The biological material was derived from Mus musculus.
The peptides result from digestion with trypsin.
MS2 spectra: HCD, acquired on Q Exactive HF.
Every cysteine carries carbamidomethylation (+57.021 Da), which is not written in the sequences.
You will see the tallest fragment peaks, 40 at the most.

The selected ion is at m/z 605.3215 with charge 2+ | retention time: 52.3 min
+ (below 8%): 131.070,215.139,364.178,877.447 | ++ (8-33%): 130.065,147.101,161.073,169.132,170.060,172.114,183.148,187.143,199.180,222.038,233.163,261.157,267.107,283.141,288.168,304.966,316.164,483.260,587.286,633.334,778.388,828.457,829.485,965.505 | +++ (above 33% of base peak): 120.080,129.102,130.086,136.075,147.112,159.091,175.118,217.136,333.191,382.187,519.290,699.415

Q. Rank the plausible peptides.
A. MIHEGPLVWK 99%

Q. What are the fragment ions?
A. [(129.10, "y_1-H2O"), (130.09, "y_1-NH3"), (147.11, "y_1"), (159.09, "Imm-W"), (217.14, "a_2"), (267.11, "int. HE"), (316.16, "y_2-NH3"), (333.19, "y_2"), (364.18, "b_3-H2O"), (382.19, "b_3"), (483.26, "y_8²⁺"), (699.42, "y_6"), (778.39, "b_7"), (828.46, "y_7"), (877.45, "b_8"), (965.51, "y_8")]